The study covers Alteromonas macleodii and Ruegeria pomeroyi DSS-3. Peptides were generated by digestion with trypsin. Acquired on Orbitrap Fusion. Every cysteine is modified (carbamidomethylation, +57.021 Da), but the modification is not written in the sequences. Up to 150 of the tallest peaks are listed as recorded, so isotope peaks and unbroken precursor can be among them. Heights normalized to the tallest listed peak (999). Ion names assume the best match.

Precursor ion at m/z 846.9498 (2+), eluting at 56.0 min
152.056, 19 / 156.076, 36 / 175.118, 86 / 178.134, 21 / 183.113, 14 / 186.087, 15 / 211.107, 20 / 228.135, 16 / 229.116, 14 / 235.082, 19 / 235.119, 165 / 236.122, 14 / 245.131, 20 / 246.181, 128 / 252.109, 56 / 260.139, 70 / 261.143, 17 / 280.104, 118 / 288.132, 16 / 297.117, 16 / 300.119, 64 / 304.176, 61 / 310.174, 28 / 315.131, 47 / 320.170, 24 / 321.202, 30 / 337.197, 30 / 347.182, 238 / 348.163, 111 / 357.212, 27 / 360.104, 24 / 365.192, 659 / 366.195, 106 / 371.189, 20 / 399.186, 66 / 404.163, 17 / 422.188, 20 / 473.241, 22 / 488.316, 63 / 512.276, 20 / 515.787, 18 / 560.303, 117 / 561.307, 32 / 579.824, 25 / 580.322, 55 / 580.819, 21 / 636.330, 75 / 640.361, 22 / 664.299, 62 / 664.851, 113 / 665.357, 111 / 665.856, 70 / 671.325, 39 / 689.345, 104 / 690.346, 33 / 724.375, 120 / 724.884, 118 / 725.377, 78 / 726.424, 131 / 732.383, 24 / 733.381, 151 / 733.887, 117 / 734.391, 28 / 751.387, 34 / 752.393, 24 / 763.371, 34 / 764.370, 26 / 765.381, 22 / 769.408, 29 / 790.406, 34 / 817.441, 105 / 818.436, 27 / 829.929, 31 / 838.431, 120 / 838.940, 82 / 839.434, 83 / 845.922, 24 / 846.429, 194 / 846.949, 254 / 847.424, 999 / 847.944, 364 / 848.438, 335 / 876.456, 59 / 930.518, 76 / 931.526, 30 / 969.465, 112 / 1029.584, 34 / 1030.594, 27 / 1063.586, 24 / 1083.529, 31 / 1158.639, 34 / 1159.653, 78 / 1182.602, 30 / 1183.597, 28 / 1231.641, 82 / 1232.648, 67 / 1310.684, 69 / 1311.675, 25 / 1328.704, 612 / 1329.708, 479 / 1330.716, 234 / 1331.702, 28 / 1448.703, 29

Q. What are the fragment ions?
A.
| m/z | ion |
|---|---|
| 246.181 | y2 +VK |
| 560.303 | y5 +GQE |
| 689.345 | y6 +E |
| 817.441 | y7 +K |
| 930.518 | y8 +L |
| 1029.584 | y9 +V |
| 1231.641 | y11 +SD |
| 1328.704 | y12 +P |
| 664.851 | y12 2+ |
| 733.381 | y13 2+ +H |
| 790.406 | y14 2+ +N |
| 228.135 | b2 +LN |
| 365.192 | b3 +H |
| 664.299 | b6 +PSD |
| 763.371 | b7 +V |
| 876.456 | b8 +L |
| 357.212 | y3-H2O |
| 671.325 | y6-H2O |
| 1310.684 | y12-H2O |
| 211.107 | b2-NH3 |
| 347.182 | b3-H2O |
| 348.163 | b3-NH3 |
| 337.197 | a3 |
| 838.431 | precursor-NH3 2+ |
| 846.949 | precursor 2+ |
| 186.087 | GQ internal |
| 229.116 | EV internal |
| 235.119 | HP internal |
| 252.109 | NH internal |
| 297.117 | EGQ-H2O internal |
| 300.119 | PSD internal |
| 315.131 | EGQ internal |
| 399.186 | PSDV internal |
| 640.361 | PSDVLK internal |
| 236.122 | HP internal M+1 |
| 366.195 | b3 M+1 |
| 561.307 | y5 M+1 |
| 665.357 | y12 2+ M+1 |
| 665.856 | y12 2+ M+2 |
| 690.346 | y6 M+1 |
| 733.887 | y13 2+ M+1 |
| 734.391 | y13 2+ M+2 |
| 764.370 | b7 M+1 |
| 838.940 | precursor-NH3 2+ M+1 |
| 931.526 | y8 M+1 |
| 1030.594 | y9 M+1 |
| 1232.648 | y11 M+1 |
| 1329.708 | y12 M+1 |
| 1330.716 | y12 M+2 |

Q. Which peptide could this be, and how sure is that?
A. {"LNHPSDVLKEGQEVK": 0.99}

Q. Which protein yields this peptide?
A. Polyribonucleotide nucleotidyltransferase (pnp, Q5LN23, Ruegeria pomeroyi), residues 662 to 676.

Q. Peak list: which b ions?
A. b2, b3, b6, b7 and b8.

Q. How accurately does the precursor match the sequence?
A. The computed m/z is 846.9494; the error is therefore +0.5 ppm.